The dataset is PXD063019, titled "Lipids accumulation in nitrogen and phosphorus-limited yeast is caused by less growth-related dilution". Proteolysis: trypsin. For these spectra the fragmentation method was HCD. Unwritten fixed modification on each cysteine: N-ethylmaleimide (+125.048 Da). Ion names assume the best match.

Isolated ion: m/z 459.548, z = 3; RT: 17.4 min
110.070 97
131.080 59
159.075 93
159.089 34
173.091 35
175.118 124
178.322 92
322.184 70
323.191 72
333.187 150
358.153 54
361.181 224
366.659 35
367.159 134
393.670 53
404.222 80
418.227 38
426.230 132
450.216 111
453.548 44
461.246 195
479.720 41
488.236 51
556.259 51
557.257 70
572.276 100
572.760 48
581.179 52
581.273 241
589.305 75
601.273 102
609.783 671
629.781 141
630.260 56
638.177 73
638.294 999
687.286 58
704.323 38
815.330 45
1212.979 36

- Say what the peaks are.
  - y1 +R, 175.12
- y3 +SA, 333.19
- y4 +A, 404.22
- y5 +G, 461.25
- y6 +Q, 589.31
- y7 +D, 704.32
- y9²⁺ +RD, 488.24
- y10²⁺ +W, 581.27
- y11²⁺ +G, 609.78
- y12²⁺ +G, 638.29
- b2 +TG, 159.08
- y6-NH3, 572.28
- y9-NH3²⁺, 479.72
- y10-NH3²⁺, 572.76
- y11-NH3²⁺, 601.27
- y12-NH3²⁺, 629.78
- a2, 131.08
- parent-H2O³⁺, 453.55
- Imm-W, 159.09

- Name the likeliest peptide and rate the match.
  TGGWRDDQGASAR
Assignment confidence: 99%